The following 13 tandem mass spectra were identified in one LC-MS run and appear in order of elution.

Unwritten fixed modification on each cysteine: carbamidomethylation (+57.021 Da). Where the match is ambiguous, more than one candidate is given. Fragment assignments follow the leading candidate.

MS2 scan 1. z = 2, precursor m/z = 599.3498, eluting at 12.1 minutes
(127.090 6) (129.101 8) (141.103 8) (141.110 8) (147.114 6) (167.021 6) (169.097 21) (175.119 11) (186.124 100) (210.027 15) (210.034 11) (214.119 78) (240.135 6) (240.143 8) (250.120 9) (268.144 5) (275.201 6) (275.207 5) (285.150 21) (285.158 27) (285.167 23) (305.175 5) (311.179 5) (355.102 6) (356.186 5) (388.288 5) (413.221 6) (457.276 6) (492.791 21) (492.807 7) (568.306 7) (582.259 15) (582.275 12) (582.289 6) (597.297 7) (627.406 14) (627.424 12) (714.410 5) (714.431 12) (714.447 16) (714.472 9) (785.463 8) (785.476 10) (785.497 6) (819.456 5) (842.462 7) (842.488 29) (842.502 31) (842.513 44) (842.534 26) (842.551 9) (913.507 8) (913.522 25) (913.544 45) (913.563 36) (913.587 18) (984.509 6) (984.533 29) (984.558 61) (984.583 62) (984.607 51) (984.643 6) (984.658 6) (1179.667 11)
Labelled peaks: 129.101 = y1-H2O; 141.103 = internal-PA-CO; 147.114 = y1; 169.097 = internal-PA; 186.124 = a2; 214.119 = b2; 240.135 = internal-PAA; 275.207 = y2; 285.158 = b3; 356.186 = b4; 388.288 = y3; 413.221 = b5; 457.276 = y10^2+; 492.791 = y11^2+; 627.424 = y6; 714.447 = y7; 785.497 = y8; 842.513 = y9; 913.544 = y10; 984.583 = y11
Match: NVAAGASPAALKK
ID confidence: very strong
Measured neutral mass: 1196.685 Da | Order not shown by the fragments: N1-V2, P8-A10

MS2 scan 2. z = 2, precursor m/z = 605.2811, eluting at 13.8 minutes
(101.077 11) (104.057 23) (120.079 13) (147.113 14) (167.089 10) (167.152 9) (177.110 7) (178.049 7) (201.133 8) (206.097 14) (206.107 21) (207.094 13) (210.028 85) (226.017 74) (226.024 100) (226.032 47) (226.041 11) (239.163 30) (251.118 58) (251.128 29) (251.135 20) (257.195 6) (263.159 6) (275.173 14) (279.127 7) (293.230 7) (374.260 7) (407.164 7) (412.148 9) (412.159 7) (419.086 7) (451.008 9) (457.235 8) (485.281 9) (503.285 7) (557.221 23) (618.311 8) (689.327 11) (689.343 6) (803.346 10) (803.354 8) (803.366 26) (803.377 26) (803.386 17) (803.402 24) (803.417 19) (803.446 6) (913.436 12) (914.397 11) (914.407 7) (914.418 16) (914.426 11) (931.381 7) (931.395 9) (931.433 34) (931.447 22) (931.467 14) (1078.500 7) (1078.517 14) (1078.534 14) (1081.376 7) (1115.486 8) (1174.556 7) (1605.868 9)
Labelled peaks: 120.079 = Imm-F; 147.113 = y1; 251.118 = a2; 275.173 = y2; 485.281 = y4-H2O; 503.285 = y4; 618.311 = y5; 689.343 = y6; 803.386 = y7; 913.436 = y8-H2O; 914.418 = y8-NH3; 931.447 = y8; 1078.517 = y9
Match: MFQNADEVQK
ID confidence: very strong
Measured neutral mass: 1208.548 Da | Order not shown by the fragments: E7-V8

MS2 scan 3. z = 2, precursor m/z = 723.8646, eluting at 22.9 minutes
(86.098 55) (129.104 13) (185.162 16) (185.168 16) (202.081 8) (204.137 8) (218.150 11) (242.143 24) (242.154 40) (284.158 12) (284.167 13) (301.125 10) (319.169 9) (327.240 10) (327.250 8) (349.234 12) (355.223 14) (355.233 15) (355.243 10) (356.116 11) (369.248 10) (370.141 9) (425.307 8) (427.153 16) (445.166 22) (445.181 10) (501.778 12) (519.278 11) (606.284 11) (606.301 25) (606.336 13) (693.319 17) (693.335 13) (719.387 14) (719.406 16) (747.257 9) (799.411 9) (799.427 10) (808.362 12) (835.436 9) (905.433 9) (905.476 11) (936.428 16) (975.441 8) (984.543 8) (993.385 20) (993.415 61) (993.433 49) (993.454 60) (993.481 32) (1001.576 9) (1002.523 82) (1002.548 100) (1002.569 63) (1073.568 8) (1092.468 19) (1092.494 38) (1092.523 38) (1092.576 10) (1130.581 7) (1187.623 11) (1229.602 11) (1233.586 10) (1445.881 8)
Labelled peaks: 86.098 = Imm-L/I; 242.154 = b3; 327.240 = a4; 355.233 = b4; 693.335 = y6; 808.362 = y7; 936.428 = y8; 975.441 = y9-H2O; 993.433 = y9; 1092.523 = y10
Match: AGLLVGQDTQASMR
ID confidence: strong
Measured neutral mass: 1445.715 Da | Order not shown by the fragments: A1-L3, T9-R14

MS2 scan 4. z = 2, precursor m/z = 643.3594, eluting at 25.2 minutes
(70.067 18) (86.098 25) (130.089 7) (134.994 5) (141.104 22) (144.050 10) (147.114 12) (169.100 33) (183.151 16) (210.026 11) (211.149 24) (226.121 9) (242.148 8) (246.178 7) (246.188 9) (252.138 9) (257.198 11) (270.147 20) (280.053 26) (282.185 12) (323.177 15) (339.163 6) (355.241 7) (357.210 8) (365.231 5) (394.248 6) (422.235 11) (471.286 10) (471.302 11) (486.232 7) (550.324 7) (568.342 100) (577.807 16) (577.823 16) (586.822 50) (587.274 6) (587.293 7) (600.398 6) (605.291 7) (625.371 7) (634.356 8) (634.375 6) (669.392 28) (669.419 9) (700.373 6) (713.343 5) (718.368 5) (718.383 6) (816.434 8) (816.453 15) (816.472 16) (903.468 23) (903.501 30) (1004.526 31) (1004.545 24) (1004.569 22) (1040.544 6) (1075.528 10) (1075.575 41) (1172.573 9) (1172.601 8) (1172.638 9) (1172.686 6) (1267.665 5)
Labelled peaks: 70.067 = Imm-P; 86.098 = Imm-L/I; 147.114 = y1; 183.151 = a2; 226.121 = internal-PQ; 246.178 = y2; 270.147 = internal-PAT; 282.185 = b3; 357.210 = y3-NH3; 471.286 = y4; 568.342 = y5; 577.807 = y11-H2O^2+; 586.822 = y11^2+; 605.291 = internal-PATSFT; 634.356 = parent-H2O^2+; 669.392 = y6; 700.373 = b7-H2O; 718.383 = b7; 816.453 = y7; 903.501 = y8; 1004.545 = y9; 1040.544 = b10; 1075.575 = y10; 1172.638 = y11
Match: IPATSFTPPQVK
ID confidence: very strong
Measured neutral mass: 1284.704 Da | Order not shown by the fragments: P9-Q10

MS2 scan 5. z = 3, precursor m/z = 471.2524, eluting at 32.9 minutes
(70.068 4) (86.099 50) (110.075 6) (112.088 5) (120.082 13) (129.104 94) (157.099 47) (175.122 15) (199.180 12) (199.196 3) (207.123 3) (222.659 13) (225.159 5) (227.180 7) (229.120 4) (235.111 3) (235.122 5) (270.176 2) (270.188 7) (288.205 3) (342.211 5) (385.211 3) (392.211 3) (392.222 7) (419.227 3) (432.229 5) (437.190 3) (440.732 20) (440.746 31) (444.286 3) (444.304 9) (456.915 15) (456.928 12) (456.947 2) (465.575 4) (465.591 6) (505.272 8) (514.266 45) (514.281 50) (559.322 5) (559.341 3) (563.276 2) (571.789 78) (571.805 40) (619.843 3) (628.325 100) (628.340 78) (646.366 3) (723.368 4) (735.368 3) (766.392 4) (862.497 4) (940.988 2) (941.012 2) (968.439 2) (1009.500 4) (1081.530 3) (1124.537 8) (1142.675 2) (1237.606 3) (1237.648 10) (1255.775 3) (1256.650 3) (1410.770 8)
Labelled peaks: 70.068 = Imm-P; 86.099 = Imm-L/I; 112.088 = Imm-R-NH3; 175.122 = y1; 222.659 = y3^2+; 288.205 = y2; 444.304 = y3; 465.575 = parent-NH3^3+; 559.322 = y4; 628.340 = y5-H2O; 646.366 = y5; 766.392 = b7; 968.439 = b9; 1124.537 = b10; 1237.648 = b11
Match: DPRPQTASDRIR
ID confidence: strong
Measured neutral mass: 1410.735 Da | Order not shown by the fragments: D1-A7

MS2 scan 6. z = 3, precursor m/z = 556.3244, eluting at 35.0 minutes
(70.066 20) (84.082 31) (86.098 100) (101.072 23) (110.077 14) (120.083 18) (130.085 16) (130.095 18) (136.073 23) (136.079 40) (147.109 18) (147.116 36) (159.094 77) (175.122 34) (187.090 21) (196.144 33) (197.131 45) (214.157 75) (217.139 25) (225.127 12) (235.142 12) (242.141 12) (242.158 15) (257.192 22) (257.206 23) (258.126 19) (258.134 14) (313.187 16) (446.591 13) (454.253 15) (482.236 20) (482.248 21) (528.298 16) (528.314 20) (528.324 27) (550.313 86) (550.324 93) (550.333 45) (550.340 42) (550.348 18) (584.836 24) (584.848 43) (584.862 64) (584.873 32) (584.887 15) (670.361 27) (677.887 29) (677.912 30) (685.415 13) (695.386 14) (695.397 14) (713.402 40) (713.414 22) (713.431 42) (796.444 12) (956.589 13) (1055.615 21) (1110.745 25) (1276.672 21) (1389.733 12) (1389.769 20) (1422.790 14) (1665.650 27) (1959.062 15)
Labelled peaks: 70.066 = Imm-P; 84.082 = Imm-K-NH3; 86.098 = Imm-L/I; 101.072 = a1; 130.085 = y1-NH3; 159.094 = Imm-W; 214.157 = a2; 225.127 = b2-NH3; 313.187 = b3; 482.236 = b4-NH3; 528.314 = y9^2+; 550.324 = parent-H2O^3+; 584.862 = y10^2+; 677.887 = y11^2+; 685.415 = y6; 695.386 = b12-H2O^2+; 713.414 = y12^2+; 1055.615 = y9; 1276.672 = b11-H2O; 1389.769 = b12-H2O
Match: QLAWLVDRPNTLIK
ID confidence: strong
Measured neutral mass: 1665.951 Da | Order not shown by the fragments: Q1-L2, V6-R8, P9-K14

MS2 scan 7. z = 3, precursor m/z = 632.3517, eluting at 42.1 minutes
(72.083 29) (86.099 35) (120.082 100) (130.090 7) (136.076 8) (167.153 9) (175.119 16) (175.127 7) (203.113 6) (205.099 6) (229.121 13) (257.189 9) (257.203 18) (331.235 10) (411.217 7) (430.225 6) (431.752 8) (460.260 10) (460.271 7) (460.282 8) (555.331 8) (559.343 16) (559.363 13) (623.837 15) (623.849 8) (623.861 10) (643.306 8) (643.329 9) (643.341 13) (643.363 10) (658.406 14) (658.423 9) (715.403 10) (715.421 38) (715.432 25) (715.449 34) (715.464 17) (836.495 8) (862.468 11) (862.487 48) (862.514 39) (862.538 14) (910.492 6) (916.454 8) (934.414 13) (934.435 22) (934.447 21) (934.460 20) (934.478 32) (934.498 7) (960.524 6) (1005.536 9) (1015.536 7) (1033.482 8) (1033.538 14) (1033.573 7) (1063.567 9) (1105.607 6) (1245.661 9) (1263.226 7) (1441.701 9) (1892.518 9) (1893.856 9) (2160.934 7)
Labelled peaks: 72.083 = Imm-V; 86.099 = Imm-L/I; 120.082 = Imm-F; 331.235 = y3; 430.225 = b9-H2O^2+; 431.752 = y8^2+; 460.282 = y4; 559.343 = y5; 643.341 = b7; 658.406 = y6; 715.432 = y7; 862.514 = y8; 910.492 = y18-H2O^2+; 916.454 = b10-H2O; 934.460 = b10; 1005.536 = a11; 1015.536 = b11-H2O; 1033.538 = b11; 1105.607 = y11
Match: GGVKETAFSGVFGVVEALK
ID confidence: strong
Measured neutral mass: 1894.033 Da | Order not shown by the fragments: G1-A7, S9-G10, A17-K19

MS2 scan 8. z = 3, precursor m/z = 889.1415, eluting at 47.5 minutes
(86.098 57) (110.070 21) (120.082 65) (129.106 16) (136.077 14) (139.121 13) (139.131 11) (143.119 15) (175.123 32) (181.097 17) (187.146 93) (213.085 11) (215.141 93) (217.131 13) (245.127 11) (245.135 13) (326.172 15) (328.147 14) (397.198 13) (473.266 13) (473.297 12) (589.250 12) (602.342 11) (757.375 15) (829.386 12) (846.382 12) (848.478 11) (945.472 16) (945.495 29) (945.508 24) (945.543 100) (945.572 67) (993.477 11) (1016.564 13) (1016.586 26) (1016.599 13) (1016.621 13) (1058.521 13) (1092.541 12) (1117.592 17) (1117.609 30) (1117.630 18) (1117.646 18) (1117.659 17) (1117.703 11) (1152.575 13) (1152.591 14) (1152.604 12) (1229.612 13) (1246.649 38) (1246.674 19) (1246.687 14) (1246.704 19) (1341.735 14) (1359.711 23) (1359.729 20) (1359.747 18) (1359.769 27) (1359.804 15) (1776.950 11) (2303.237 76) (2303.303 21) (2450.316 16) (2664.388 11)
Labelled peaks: 86.098 = Imm-L/I; 120.082 = Imm-F; 187.146 = a2; 215.141 = b2; 328.147 = internal-PTE; 945.543 = y8; 1016.586 = y9; 1117.630 = y10; 1152.604 = y21^2+; 1246.674 = y11; 1341.735 = y12-H2O; 1359.769 = y12
Match: TLFPTEFNSVAVIETAPFVEAVKR
ID confidence: strong
Measured neutral mass: 2664.403 Da | Order not shown by the fragments: T1-L2, P4-V12, P17-R24

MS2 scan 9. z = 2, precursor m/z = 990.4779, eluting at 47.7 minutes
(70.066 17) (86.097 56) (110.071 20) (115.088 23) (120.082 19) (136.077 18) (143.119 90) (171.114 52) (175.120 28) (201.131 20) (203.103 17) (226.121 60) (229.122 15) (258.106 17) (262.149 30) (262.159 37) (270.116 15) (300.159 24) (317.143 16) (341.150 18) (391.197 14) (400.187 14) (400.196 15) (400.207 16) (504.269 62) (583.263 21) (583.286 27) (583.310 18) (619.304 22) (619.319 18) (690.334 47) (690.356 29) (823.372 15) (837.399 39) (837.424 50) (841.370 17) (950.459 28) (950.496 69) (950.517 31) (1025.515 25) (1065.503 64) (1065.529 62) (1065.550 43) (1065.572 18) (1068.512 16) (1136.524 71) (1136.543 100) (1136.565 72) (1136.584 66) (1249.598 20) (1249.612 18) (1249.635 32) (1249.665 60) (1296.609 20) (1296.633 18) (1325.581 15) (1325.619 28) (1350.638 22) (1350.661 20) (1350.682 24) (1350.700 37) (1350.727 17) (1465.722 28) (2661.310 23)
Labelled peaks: 86.097 = Imm-L/I; 120.082 = Imm-F; 143.119 = a2; 171.114 = b2; 175.120 = y1; 262.149 = y2; 300.159 = b3; 391.197 = y3; 504.269 = y4; 619.304 = y5; 690.334 = y6; 837.399 = y7; 950.496 = y8; 1065.529 = y9; 1136.565 = y10; 1249.635 = y11; 1350.682 = y12; 1465.722 = y13
Match: AVEGTGDTLADLFADLESR
ID confidence: very strong
Measured neutral mass: 1978.941 Da | Order not shown by the fragments: A1-V2, G4-G6

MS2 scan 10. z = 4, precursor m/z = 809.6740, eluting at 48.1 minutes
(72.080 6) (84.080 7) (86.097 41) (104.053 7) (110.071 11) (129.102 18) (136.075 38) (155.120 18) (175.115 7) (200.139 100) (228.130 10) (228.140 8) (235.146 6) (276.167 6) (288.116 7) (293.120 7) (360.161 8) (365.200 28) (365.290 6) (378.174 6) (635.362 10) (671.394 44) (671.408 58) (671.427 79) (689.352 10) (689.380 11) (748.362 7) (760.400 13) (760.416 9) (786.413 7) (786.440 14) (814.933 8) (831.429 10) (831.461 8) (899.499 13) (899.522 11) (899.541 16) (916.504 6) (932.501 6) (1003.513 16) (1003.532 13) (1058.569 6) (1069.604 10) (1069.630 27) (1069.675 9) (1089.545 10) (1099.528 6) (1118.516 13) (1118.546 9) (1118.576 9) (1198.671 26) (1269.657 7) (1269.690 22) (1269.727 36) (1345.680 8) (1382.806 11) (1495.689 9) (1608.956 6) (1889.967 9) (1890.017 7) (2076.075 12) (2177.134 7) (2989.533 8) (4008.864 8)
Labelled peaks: 72.080 = Imm-V; 84.080 = Imm-K-NH3; 86.097 = Imm-L/I; 104.053 = Imm-M; 110.071 = Imm-H; 136.075 = Imm-Y; 200.139 = a2; 228.130 = b2; 276.167 = y2; 288.116 = internal-TGE; 635.362 = y12^2+; 671.427 = y6; 689.380 = b7; 786.440 = y7; 814.933 = y15^2+; 899.522 = y8; 916.504 = b9; 1003.513 = y29^3+; 1058.569 = b11; 1069.630 = y10; 1089.545 = y20^2+; 1198.671 = y11; 1269.727 = y12; 1345.680 = b14; 1382.806 = y13
Match: NLPIGHGLNAATGEYVDMIAEGILDPAKVTR
ID confidence: strong
Measured neutral mass: 3234.667 Da | Order not shown by the fragments: N1-L2, P3-G7, L8-N9, T12-E14, Y15-V16, D17-M18, G22-I23, P26-V29, T30-R31

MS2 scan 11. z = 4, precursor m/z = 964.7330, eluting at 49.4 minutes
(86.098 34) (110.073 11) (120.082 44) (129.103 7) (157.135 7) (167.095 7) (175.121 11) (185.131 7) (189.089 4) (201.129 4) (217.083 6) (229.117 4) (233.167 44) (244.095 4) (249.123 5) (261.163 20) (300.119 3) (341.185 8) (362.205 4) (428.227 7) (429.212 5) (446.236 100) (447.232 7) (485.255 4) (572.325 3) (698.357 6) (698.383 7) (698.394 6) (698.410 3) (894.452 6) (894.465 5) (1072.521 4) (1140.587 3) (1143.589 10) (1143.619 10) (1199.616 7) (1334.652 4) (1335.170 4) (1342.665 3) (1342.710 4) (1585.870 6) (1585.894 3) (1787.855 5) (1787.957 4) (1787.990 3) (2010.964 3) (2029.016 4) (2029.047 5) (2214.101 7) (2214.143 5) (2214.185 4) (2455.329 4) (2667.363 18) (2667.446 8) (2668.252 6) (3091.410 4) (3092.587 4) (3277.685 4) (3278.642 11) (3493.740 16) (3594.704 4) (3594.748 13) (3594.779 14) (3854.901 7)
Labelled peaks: 86.098 = Imm-L/I; 110.073 = Imm-H; 120.082 = Imm-F; 157.135 = internal-IA-CO; 175.121 = y1; 185.131 = internal-IA; 189.089 = internal-TS; 217.083 = internal-SE; 233.167 = a2; 244.095 = internal-DQ; 249.123 = internal-FT; 261.163 = b2; 300.119 = internal-DPS; 341.185 = internal-PDK; 362.205 = b3; 428.227 = y4-H2O; 429.212 = y4-NH3; 446.236 = y4; 894.465 = y16^2+; 1143.619 = y10; 1585.870 = y14; 1787.957 = y16; 2029.047 = y18; 3092.587 = y28; 3277.685 = b30-H2O; 3278.642 = y30; 3594.779 = b33
Match: LFTSESVTEGHPDKIADQISDTILDALLREDPSSR
ID confidence: strong
Measured neutral mass: 3854.903 Da | Order not shown by the fragments: L1-F2, S4-E5, S6-V7, T8-D17, Q18-I19, S20-D21, T22-D25, A26-D31, P32-S33

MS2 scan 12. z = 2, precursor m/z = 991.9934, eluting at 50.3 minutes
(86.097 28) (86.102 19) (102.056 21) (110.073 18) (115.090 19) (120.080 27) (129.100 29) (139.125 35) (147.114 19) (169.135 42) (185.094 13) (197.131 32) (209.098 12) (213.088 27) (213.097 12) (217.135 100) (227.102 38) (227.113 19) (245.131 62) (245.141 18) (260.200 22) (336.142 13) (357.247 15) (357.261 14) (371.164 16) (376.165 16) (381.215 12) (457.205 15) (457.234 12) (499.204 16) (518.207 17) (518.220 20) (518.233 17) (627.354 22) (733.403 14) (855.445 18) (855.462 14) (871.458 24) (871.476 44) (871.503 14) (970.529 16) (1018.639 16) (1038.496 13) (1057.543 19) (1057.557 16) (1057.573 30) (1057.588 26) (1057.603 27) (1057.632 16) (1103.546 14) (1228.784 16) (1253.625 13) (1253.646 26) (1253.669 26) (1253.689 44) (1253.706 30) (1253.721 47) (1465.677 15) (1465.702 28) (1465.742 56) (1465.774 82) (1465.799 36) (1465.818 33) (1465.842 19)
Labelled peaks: 86.097 = Imm-L/I; 102.056 = Imm-E; 120.080 = Imm-F; 147.114 = y1; 260.200 = y2; 457.205 = internal-PFPD; 499.204 = internal-GFMY; 518.220 = b5; 627.354 = y11^2+; 733.403 = y13^2+; 855.445 = y15^2+; 871.476 = y7; 970.529 = y8; 1057.573 = y9; 1253.689 = y11; 1465.774 = y13
Match: SGEPFPDPVSVGFMYILK
ID confidence: strong
Measured neutral mass: 1981.972 Da | Order not shown by the fragments: S1-E3, P4-F5, P6-D7, P8-V9, G12-I16

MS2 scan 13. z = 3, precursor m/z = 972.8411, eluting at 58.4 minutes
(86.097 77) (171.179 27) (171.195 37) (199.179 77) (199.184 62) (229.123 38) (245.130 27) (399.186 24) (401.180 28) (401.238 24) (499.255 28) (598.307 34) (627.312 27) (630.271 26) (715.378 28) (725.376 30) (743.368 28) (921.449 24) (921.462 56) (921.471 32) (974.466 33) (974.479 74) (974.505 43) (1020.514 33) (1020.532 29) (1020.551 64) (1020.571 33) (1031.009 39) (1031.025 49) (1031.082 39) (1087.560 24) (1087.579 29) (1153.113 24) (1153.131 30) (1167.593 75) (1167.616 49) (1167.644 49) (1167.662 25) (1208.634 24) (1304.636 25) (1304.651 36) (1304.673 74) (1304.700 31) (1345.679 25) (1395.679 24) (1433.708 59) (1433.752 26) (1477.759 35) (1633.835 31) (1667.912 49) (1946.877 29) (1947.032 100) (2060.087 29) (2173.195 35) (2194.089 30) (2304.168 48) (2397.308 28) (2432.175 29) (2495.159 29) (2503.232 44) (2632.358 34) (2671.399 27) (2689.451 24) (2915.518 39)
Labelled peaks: 86.097 = Imm-L/I; 199.179 = a2; 715.378 = a7; 725.376 = b7-H2O; 743.368 = b7; 921.471 = y8; 974.505 = y18^2+; 1020.551 = y9; 1031.025 = y19^2+; 1087.579 = y20^2+; 1153.113 = y21^2+; 1167.616 = y10; 1208.634 = y22-NH3^2+; 1304.673 = y11; 1345.679 = y25^2+; 1433.708 = y12; 1633.835 = y14
Match: LIGEAQMLIGTGVSLEHFVSSTVSWVR
ID confidence: strong
Measured neutral mass: 2915.501 Da | Order not shown by the fragments: G3-Q6, G10-V13, S14-L15, S20-R27

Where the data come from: Sampled organism(s): Streptomyces globisporus. Sample conditions: material: mycelium; setting: rhizosphere isolate of wild medicinal plants; medium: ISP-4 broth; time: 3 days growth; extract: intracellular proteins, tryptic digest. Peptides were generated by digestion with trypsin. Mass spectrometer used: TripleTOF 5600.